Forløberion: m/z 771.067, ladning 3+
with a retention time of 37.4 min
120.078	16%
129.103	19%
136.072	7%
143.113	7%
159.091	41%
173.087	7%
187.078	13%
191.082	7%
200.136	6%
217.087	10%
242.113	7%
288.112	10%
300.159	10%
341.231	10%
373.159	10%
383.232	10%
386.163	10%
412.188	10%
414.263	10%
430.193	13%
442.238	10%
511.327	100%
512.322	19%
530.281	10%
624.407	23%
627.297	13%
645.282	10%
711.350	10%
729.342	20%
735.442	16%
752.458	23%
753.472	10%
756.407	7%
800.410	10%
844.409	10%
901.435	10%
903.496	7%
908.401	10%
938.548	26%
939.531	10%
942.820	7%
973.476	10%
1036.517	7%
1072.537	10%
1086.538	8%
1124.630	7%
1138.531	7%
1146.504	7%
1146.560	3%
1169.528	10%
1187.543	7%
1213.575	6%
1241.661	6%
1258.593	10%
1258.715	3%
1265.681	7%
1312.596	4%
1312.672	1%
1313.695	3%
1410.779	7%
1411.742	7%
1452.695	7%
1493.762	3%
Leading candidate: TDAAAIWATGQTWWQIPPVAK, probability 0.99
Elemental formula: C109H159N27O29
Monoisotopic mass: 2310.1797 Da
Share of listed intensity explained: 46%
Observed mass: 2310.179 Da
Peak annotations: 129.103 y1-H2O, 159.091 imm(W), 412.188 b5-H2O, 414.263 y4, 430.193 b5, 511.327 y5, 624.407 y6, 711.350 b7-H2O, 735.442 y7-NH3, 752.458 y7, 756.407 y13++, 901.435 b9, 938.548 y8, 1086.538 b11, 1124.630 y9, 1410.779 y12, 1493.762 y13-H2O

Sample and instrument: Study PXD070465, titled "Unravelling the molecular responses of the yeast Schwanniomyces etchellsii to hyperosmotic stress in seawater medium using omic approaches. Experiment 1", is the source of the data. Schwanniomyces etchellsii was grown in freshwater-based (YPD) or seawater-based (SW-YPD) medium and sampled at different growth stages. Proteomes were compared to find molecular features behind its halotolerance. Sample details: organism: Schwanniomyces etchellsii; strain: CECT 11406; material: yeast cells. Enzyme used for proteolysis: trypsin. The instrument was TripleTOF 6600+.